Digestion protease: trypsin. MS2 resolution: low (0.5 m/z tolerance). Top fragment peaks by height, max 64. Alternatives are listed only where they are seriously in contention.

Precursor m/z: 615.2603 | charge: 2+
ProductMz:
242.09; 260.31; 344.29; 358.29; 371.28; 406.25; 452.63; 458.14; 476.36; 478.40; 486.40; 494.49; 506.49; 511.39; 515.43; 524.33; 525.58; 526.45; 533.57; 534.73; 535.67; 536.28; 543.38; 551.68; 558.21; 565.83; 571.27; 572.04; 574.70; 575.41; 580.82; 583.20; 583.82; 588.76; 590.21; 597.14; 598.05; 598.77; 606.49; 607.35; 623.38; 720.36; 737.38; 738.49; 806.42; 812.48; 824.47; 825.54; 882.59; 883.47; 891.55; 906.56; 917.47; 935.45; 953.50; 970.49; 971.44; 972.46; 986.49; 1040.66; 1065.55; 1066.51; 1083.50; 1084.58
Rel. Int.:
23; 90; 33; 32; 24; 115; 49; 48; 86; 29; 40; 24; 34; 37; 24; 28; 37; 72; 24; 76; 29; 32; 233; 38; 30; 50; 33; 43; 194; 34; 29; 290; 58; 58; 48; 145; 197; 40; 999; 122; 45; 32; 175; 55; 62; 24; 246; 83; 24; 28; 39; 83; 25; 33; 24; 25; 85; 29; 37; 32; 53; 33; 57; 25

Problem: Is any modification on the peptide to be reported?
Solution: Yes, it carries oxidation on M4 and oxidation on M7.

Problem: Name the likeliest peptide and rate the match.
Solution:
#1 SGNM[+15.9949]SNM[+15.9949]SELK (very high, 99%)

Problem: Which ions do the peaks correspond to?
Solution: b3-17 (242.09), y2 (260.31), y3-18 (371.28), b4 (406.25), y4 (476.36), y9(2+) (543.38), b6-17 (590.21), prec-18(2+) (606.49), y5 (623.38), y6-17 (720.36), y6 (737.38), y6+i (738.49), y7-18 (806.42), y7 (824.47), y7+i (825.54), b9 (970.49), y8 (971.44), y8+i (972.46), b10-18 (1065.55), b10 (1083.50), b10+i (1084.58)

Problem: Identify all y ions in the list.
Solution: y2, y4, y5, y6, y7, y8 and y9.

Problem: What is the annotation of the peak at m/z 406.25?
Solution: m/z 406.25 is b4: the first 4 residues (SGNM), charge 1+.

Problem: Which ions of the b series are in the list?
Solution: b4, b9 and b10.

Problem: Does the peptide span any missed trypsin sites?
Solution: It has none.